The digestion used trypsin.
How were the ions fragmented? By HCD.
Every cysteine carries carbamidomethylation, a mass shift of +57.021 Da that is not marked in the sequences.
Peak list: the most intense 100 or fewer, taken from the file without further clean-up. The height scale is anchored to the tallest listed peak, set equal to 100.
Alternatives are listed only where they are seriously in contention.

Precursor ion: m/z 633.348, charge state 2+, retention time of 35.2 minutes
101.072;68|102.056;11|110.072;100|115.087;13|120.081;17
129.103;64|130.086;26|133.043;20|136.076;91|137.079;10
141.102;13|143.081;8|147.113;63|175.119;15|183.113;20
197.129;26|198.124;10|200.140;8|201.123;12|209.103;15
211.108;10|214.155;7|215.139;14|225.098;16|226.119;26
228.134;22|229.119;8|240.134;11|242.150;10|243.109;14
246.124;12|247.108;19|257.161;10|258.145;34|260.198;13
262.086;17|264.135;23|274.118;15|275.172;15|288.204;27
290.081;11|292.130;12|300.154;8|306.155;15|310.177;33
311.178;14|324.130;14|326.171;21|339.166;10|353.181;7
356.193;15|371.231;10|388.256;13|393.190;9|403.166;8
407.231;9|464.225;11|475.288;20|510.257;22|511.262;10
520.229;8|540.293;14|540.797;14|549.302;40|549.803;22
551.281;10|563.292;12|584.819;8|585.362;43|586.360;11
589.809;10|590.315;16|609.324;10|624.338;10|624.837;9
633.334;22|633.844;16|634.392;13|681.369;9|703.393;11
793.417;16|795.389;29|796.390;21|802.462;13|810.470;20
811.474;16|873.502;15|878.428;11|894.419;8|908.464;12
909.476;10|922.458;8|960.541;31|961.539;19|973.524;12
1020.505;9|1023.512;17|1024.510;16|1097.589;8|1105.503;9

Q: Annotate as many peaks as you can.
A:
147.113: y1 +K
275.172: y2 +Q
388.256: y3 +L
475.288: y4 +S
590.315: y5 +D
703.393: y6 +L
802.462: y7 +V
873.502: y8 +A
960.541: y9 +S
1097.589: y10 +H
549.302: y10++
584.819: y11++ +A
306.155: b3 +PAH
393.190: b4 +S
464.225: b5 +A
563.292: b6 +V
878.428: b9 +LDS
129.103: y1-H2O
130.086: y1-NH3
257.161: y2-H2O
258.145: y2-NH3
371.231: y3-NH3
540.293: y10-H2O++
540.797: y10-NH3++
973.524: b10-H2O
551.281: b11-H2O++
141.102: a2
624.338: p-H2O++
101.072: Q immonium
110.072: H immonium
549.803: y10++ isotope
624.837: p-H2O++ isotope
961.539: y9 isotope

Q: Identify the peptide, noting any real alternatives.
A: PAHSAVLDSLQK
Estimated probability: 0.99

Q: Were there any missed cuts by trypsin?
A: No.

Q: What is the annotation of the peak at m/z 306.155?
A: Ion: b3. m/z: 306.155. Corresponds to the first 3 residues (PAH), charge 1+.